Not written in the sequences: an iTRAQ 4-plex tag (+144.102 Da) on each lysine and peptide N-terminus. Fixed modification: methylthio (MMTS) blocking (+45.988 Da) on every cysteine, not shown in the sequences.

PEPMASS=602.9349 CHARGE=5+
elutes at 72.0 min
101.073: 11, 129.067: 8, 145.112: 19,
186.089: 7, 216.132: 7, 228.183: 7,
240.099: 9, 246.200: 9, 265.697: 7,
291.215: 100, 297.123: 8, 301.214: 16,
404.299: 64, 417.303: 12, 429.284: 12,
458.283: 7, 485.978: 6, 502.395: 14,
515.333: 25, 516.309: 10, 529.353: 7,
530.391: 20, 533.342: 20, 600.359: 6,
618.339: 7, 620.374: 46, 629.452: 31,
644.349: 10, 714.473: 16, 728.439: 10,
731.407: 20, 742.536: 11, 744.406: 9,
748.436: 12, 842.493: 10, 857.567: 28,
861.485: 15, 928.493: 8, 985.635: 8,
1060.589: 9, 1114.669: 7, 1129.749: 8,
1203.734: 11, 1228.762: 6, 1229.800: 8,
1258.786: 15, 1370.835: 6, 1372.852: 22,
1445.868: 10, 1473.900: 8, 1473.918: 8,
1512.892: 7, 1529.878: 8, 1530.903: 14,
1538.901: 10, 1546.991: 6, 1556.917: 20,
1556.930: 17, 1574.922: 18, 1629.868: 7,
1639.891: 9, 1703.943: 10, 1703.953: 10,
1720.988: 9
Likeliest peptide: KIVIDKENTTM[+15.9949]IDGAGQQSEIK
Estimated probability: 99%
Modifications: oxidation on M11
Elemental formula: C118[13C]12H224N32[15N]4O42S
Matched intensity: 61%
Bond coverage: 16 of 21
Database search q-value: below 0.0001
From protein: Chaperonin GroEL (groEL, B5EN19)
Protein's organism: Acidithiobacillus ferrooxidans
Precursor neutral mass: 3009.638 Da
Stretches of unproven order: I12-Q17
Matched peaks: 291.215 y1, 404.299 y2, 620.374 y4, 629.452 b3, 857.567 b5, 515.333 y3-H2O, 1372.852 b8, 533.342 y3, 731.407 y5-NH3, 530.391 b2, 1574.922 b10, 1556.930 b10-H2O, 1258.786 b7, 861.485 b11^2, 502.395 a2, 748.436 y5, 429.284 b5^2, 417.303 b1, 742.536 b4, 728.439 b9-H2O^2, 516.309 y3-NH3, 1703.953 b11-H2O, 1129.749 b6, 1473.900 b9, 458.283 b8^3, 265.697 b2^2

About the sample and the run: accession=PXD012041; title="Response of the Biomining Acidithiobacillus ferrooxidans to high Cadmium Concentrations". This one is from Acidithiobacillus ferrooxidans ATCC 53993. Conditions of this sample: strain: ATCC 53993; material: cells; itraq mix: control (114), adapted to 100 mM CdSO4 (115), 60 min shock in 75 mM CdSO4 (116). The protease used was trypsin. Measurements were performed with TripleTOF 5600 as the instrument.